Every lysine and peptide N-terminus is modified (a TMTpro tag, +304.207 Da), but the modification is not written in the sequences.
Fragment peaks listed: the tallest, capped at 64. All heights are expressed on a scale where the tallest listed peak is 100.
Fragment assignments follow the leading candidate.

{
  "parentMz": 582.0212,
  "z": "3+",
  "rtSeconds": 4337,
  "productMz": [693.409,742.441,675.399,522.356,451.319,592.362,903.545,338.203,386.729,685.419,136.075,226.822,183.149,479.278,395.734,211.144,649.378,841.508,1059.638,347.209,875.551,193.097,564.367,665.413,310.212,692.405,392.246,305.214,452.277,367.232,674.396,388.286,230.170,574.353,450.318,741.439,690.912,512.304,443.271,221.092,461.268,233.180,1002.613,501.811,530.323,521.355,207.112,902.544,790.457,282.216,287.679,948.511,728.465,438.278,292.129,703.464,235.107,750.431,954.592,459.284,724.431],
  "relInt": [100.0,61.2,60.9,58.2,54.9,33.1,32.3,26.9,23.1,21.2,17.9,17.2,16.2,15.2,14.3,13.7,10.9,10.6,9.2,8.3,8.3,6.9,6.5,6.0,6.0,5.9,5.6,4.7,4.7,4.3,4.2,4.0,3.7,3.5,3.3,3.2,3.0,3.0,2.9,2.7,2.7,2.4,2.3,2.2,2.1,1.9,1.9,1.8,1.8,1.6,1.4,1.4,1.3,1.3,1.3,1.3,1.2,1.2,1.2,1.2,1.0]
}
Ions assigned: [(451.319, "y1"), (522.356, "y2"), (685.419, "y3"), (742.441, "y4"), (841.508, "y5"), (954.592, "y6"), (392.246, "b1"), (479.278, "b2"), (592.362, "b3"), (693.409, "b4"), (790.457, "b5"), (903.545, "b6"), (1002.613, "b7"), (1059.638, "b8"), (724.431, "y4-H2O"), (461.268, "b2-H2O"), (574.353, "b3-H2O"), (675.399, "b4-H2O"), (564.367, "a3"), (665.413, "a4"), (875.551, "a6"), (183.149, "int. PL-CO"), (193.097, "int. GY-CO"), (207.112, "int. YA-CO"), (211.144, "int. PL"), (221.092, "int. GY"), (235.107, "int. YA"), (292.129, "int. GYA"), (310.212, "int. PLV"), (367.232, "int. PLVG"), (136.075, "immonium Y"), (305.214, "intact tag")]
Candidates:
1. SSLTPLVGYAK, secure, 99%
Modifications: only the fixed ones | Chemical formula: C68[13C]14H136N14[15N]4O22 | Share of listed intensity explained: 78% | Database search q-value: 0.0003 | Order not shown by the fragments: none

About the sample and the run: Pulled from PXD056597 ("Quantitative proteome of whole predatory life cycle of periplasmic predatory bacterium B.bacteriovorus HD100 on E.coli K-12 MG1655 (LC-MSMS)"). The biological material was derived from Bdellovibrio bacteriovorus HD100. Experimental condition: strain: HD100 and K-12 MG1655; material: cell pellet; genotype: wild type; medium: Ca/HEPES buffer. The proteins had been digested by trypsin. Recorded on Orbitrap Fusion Lumos.